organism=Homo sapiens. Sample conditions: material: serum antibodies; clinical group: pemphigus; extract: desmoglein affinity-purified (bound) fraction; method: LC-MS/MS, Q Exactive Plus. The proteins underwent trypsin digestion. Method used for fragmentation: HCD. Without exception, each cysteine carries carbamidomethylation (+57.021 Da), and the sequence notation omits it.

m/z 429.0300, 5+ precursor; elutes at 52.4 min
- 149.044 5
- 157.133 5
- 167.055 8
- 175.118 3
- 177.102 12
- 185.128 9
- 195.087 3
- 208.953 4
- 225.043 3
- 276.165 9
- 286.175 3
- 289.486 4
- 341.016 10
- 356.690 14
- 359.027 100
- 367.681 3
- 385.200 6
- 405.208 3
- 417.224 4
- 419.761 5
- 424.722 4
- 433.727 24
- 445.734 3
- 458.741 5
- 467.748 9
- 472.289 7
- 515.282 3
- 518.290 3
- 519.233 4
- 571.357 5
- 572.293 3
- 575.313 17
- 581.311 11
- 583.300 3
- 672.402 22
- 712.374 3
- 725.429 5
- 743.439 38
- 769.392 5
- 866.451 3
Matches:
1. GFQHLLHTLN[Deamidated]LPGHGLETR [80%]
2. GFQHLLHTLNLPGHGLETR isolated at M+1 [20%]
The 1 Da shift has two readings: isotope or deamidation.
Measured neutral mass: 2140.114 Da
Assignments (top candidate):
175.118 y1
177.102 a2
276.165 y2
289.486 y8 3+
356.690 y6 2+
385.200 y7 2+
405.208 y3
417.224 b7 2+
424.722 y8-H2O 2+
433.727 y8 2+
458.741 b8-H2O 2+
467.748 b8 2+
515.282 b9-H2O 2+
518.290 y4
575.313 y5
583.300 b5
712.374 y6
769.392 y7
866.451 y8